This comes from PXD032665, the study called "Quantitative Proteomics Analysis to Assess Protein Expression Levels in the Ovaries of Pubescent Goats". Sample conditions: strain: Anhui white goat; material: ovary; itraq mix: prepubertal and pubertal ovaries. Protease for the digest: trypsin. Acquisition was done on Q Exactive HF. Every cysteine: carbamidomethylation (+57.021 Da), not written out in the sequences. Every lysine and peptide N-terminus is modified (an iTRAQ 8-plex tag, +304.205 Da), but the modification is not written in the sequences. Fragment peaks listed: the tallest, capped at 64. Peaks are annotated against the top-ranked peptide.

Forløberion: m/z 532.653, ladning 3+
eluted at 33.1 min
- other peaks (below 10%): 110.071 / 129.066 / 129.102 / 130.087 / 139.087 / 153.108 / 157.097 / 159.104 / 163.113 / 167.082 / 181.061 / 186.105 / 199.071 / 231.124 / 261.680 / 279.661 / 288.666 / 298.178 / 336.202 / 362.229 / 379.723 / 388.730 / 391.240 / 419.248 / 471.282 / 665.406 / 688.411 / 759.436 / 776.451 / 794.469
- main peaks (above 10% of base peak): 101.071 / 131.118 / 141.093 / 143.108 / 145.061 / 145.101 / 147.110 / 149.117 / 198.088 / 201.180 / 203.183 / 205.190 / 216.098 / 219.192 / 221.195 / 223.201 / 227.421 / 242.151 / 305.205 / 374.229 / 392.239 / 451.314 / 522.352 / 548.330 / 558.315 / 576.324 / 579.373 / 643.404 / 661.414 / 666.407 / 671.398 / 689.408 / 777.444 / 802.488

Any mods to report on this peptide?
No, nothing to report.

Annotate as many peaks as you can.
451.314,y1
522.352,y2
261.680,y2++
579.373,y3
666.407,y4
794.469,y5
392.239,b1
576.324,b3
689.408,b4
802.488,b5
776.451,y5-H2O
777.444,y5-NH3
388.730,y5-H2O++
471.282,b2-H2O
558.315,b3-H2O
671.398,b4-H2O
548.330,a3
661.414,a4
129.066,GA internal
145.061,SG internal
216.098,QS internal
101.071,immonium Q

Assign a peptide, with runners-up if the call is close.
SPSLLQSGAK
How sure: 99%

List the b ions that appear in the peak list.
b1, b3, b4 and b5.

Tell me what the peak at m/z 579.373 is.
m/z 579.373: y3, the last 3 residues (GAK), charge 1+.

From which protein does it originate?
MYB binding protein 1a (MYBBP1A, A0A452F3T9), residues 1350 to 1359; it is shared, with other genes numbering 6.

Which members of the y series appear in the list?
y1, y2, y3, y4 and y5.